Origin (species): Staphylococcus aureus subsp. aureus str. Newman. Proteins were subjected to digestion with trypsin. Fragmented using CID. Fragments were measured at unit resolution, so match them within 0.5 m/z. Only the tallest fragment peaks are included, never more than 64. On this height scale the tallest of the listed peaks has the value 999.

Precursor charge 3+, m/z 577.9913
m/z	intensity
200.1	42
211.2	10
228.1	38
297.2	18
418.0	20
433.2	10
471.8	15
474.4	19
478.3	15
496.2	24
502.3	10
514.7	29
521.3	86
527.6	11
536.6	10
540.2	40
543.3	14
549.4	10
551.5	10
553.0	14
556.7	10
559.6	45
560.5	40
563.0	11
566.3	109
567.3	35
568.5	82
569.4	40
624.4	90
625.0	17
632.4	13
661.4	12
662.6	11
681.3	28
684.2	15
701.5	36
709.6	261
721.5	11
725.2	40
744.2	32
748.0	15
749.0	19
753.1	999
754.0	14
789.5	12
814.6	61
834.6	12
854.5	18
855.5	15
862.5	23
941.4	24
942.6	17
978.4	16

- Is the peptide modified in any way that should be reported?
  No, nothing to report.

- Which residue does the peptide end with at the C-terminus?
  R, arginine.

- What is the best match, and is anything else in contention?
  - NLSGINGEIRPGIVHR 0.99

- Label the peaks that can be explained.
  200.1 a2; 228.1 b2; 540.2 y15+++; 624.4 y11++; 681.3 y12++; 709.6 y13++; 753.1 y14++

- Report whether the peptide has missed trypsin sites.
  No, none.

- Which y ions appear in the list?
  y11, y12, y13, y14 and y15.